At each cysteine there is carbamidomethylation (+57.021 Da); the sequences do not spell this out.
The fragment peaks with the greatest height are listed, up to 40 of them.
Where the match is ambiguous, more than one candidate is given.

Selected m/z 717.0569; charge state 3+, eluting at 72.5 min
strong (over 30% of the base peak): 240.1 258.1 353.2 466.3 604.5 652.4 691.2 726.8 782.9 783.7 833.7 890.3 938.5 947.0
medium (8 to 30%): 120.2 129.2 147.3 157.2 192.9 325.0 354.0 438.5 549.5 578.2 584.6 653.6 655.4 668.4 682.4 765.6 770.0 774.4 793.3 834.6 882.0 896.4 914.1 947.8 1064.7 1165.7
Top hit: EQILTLASETGLQIGEYRK
Chance of being right: 99%
Modified residues: none
Formula: C94H157N25O32
Calculated mass: 2148.1426 Da
Mass error: +2.9 ppm
Share of listed intensity explained: 48%
Bonds covered: 10 of 18
Organism: Methylorubrum extorquens
Precursor neutral mass: 2148.149 Da
Residues whose order the peaks leave open: E1-Q2, S8-Q13, G15-E16, Y17-R18
Matched peaks: 129.2 (y1-H2O), 147.3 (y1), 240.1 (b2-H2O), 258.1 (b2), 353.2 (b3-H2O), 466.3 (y3), 652.4 (y5), 691.2 (y12²⁺), 726.8 (y13²⁺), 765.6 (y6), 782.9 (y14²⁺), 833.7 (y15²⁺), 890.3 (y16²⁺)

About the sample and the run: The sample was obtained from Methylorubrum extorquens PA1. Sample details: strain: PA1; material: bacterial cells. Proteins were digested with trypsin. Recorded with HCD fragmentation (instrument: Orbitrap Fusion). Fragments were measured at unit resolution, so match them within 0.5 m/z.